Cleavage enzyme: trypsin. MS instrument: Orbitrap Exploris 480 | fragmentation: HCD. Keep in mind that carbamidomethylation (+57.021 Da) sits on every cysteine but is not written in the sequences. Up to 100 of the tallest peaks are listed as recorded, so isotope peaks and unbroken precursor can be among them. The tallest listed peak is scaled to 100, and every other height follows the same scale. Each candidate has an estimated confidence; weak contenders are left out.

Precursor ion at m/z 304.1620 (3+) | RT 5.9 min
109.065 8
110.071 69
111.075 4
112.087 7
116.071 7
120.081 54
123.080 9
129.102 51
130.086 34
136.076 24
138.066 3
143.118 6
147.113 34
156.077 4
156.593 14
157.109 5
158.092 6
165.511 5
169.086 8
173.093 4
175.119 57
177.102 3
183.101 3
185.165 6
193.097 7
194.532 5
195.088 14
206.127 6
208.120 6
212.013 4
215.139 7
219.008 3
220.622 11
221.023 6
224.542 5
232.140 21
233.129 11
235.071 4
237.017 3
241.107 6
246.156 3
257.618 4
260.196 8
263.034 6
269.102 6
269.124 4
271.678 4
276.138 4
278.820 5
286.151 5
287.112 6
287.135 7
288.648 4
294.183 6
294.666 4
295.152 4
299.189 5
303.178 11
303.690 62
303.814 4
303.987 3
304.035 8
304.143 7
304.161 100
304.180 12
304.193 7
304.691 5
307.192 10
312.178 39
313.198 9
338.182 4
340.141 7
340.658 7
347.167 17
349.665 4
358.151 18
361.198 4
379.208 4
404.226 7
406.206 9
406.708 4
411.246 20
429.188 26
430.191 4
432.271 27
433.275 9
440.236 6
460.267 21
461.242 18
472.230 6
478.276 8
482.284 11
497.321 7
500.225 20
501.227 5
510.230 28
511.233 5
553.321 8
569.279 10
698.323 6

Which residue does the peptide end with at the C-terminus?
Arginine [R].

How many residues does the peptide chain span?
Residue count: 8.

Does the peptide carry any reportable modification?
None to report.

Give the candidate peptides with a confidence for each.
{"HGYAAVHR": "good, 90%"}

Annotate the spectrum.
imm(H) at 110.071, imm(H) isotope at 111.075, imm(R-NH3) at 112.087, imm(Y) at 136.076, y2^2 at 156.593, y1-H2O at 157.109, y1-NH3 at 158.092, y1 at 175.119, b2 at 195.088, y3^2 at 206.127, y2-NH3 at 295.152, precursor^3 at 304.161, y2 at 312.178, b3-H2O at 340.141, b3 at 358.151, int AAVH at 379.208, y3 at 411.246, b4 at 429.188, b4 isotope at 430.191, a5 at 472.230, y4 at 482.284, b5 at 500.225, b5 isotope at 501.227, y5 at 553.321

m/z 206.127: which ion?
The signal at m/z 206.127 is annotated y3^2: the last 3 residues (VHR), charge 2+.

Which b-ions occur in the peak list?
b2, b3, b4 and b5.